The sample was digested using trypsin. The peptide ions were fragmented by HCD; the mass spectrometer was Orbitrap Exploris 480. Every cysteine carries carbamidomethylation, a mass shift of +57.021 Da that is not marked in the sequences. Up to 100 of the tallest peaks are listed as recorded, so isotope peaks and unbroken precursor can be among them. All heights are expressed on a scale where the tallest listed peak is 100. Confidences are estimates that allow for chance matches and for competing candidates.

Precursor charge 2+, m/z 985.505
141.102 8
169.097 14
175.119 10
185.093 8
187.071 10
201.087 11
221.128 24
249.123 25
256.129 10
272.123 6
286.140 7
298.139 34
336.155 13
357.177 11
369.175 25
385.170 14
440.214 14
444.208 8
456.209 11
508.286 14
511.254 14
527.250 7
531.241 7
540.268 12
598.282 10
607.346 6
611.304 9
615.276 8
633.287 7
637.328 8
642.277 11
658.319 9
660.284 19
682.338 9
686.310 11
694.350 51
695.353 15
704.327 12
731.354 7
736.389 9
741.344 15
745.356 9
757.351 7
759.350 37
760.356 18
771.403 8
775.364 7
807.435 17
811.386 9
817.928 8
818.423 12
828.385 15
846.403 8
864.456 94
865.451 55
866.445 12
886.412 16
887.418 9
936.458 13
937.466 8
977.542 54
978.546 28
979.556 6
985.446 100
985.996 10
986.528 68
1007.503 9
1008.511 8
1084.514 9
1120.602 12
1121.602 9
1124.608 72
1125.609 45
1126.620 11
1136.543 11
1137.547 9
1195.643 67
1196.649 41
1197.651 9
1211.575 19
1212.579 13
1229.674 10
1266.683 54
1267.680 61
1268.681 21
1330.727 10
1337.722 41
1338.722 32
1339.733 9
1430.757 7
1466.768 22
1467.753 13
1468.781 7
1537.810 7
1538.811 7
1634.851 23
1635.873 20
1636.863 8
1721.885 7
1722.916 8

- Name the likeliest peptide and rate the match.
  TFSPAEAAAFIGIGEGYLR (confidence 0.99)

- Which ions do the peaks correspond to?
  175.119: y1 | 508.286: y4 | 637.328: y5 | 694.350: y6 | 807.435: y7 | 864.456: y8 | 977.542: y9 | 1124.608: y10 | 1195.643: y11 | 1266.683: y12 | 1337.722: y13 | 1466.768: y14 | 1537.810: y15 | 1634.851: y16 | 817.928: y16++ | 1721.885: y17 | 249.123: b2 | 336.155: b3 | 633.287: b6 | 704.327: b7 | 775.364: b8 | 846.403: b9 | 615.276: b6-H2O | 686.310: b7-H2O | 757.351: b8-H2O | 828.385: b9-H2O | 221.128: a2 | 141.102: int(PA-CO) | 169.097: int(PA) | 185.093: int(SP) | 187.071: int(GE) | 201.087: int(AE) | 256.129: int(SPA) | 272.123: int(AEA) | 298.139: int(PAE) | 369.175: int(PAEA) | 385.170: int(SPAE) | 440.214: int(PAEAA) | 511.254: int(PAEAAA) | 695.353: y6 M+1 | 818.423: y16++ M+1 | 865.451: y8 M+1 | 978.546: y9 M+1 | 979.556: y9 M+2 | 1125.609: y10 M+1 | 1126.620: y10 M+2 | 1196.649: y11 M+1 | 1197.651: y11 M+2 | 1267.680: y12 M+1 | 1268.681: y12 M+2 | 1338.722: y13 M+1 | 1339.733: y13 M+2 | 1538.811: y15 M+1
Likely co-fragmented peptide: DLGASSEVPVEPALEEAAEG/2 at m/z 985.47, with 286.140: b3 | 357.177: b4 | 444.208: b5 | 531.241: b6 | 660.284: b7 | 759.350: b8 | 886.412: y9 | 1084.514: b11 | 1211.575: y12